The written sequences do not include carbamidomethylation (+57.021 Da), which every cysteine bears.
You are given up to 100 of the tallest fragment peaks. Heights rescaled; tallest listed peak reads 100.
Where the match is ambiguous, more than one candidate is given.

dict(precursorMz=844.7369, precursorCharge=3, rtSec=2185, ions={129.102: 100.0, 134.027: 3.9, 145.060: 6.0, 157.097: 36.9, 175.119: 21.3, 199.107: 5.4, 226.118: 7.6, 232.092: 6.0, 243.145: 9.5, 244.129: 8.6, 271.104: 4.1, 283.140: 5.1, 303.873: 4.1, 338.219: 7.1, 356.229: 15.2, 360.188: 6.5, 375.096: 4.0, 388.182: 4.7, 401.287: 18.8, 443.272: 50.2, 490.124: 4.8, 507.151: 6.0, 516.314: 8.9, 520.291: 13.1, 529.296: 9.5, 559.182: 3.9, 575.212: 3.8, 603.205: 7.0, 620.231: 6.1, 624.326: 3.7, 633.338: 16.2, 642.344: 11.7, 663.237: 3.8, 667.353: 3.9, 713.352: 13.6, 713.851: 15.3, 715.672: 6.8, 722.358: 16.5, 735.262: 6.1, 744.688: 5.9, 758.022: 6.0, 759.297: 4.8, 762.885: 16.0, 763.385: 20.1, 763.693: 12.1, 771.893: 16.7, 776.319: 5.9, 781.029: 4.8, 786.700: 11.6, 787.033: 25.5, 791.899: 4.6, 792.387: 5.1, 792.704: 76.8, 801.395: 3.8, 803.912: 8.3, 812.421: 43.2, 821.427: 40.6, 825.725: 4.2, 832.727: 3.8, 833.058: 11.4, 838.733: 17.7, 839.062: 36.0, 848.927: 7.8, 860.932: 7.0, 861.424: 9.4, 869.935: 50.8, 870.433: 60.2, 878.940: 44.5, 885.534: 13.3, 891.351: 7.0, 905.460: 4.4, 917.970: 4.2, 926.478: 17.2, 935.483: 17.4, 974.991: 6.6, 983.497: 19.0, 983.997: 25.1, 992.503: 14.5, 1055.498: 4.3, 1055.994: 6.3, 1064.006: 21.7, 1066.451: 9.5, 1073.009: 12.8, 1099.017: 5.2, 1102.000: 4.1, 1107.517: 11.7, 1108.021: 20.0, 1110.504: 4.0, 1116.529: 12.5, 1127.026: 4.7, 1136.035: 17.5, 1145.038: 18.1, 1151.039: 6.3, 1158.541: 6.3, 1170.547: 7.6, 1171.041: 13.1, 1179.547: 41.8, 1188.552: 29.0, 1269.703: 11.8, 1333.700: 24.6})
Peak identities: 175.119 (y1 +R), 401.287 (y3 +II), 516.314 (y4 +D), 885.534 (y7 +GRR), 443.272 (y7(2+)), 529.296 (y9(2+) +GD), 642.344 (y11(2+) +PE), 722.358 (y12(2+) +C), 771.893 (y13(2+) +V), 821.427 (y14(2+) +V), 878.940 (y15(2+) +D), 935.483 (y16(2+) +I), 1073.009 (y18(2+) +CN[Deamidated]), 1116.529 (y19(2+) +S), 1145.038 (y20(2+) +G), 763.693 (y20(3+)), 1188.552 (y21(2+) +S), 792.704 (y21(3+)), 825.725 (y22(3+) +V), 157.097 (b2 +GV), 244.129 (b3 +S), 388.182 (b5 +GS), 663.237 (b7 +CN[Deamidated]), 776.319 (b8 +I), 891.351 (b9 +D), 1066.451 (b20(2+)), 1179.547 (b22(2+) +II), 520.291 (y9-H2O(2+)), 633.338 (y11-H2O(2+)), 713.352 (y12-H2O(2+)), 713.851 (y12-NH3(2+)), 762.885 (y13-H2O(2+)), 763.385 (y13-NH3(2+)), 812.421 (y14-H2O(2+)), 869.935 (y15-H2O(2+)), 870.433 (y15-NH3(2+)), 926.478 (y16-H2O(2+)), 983.997 (y17-H2O(2+)), 1064.006 (y18-H2O(2+)), 1107.517 (y19-H2O(2+)), 1108.021 (y19-NH3(2+)), 1136.035 (y20-H2O(2+)), 226.118 (b3-H2O), 283.140 (b4-H2O), 759.297 (b8-NH3), 1170.547 (b22-H2O(2+)), 129.102 (a2), 360.188 (a5), 838.733 (p-H2O(3+)), 839.062 (p-NH3(3+)), 145.060 (int. SG), 232.092 (int. SGS), 1171.041 (b22-H2O(2+) M+1)
Sequences that fit:
* GVSGSCN[Deamidated]IDVVCPEGDGRRDIIR (confidence 0.98)
Chemical formula: C101H170N34O38S2
Share of listed intensity explained: 76%
Bond coverage: 16 of 22
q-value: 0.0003
Source protein: Protease 1 (P15636)

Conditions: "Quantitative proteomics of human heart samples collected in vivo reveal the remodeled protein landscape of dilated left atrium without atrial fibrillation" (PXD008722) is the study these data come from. Taxonomy: Homo sapiens. The sample: material: right atrium biopsy; clinical group: mitral valve regurgitation; fraction: 11. The peptides result from digestion with trypsin. Acquisition details: instrument Q Exactive, fragmentation HCD.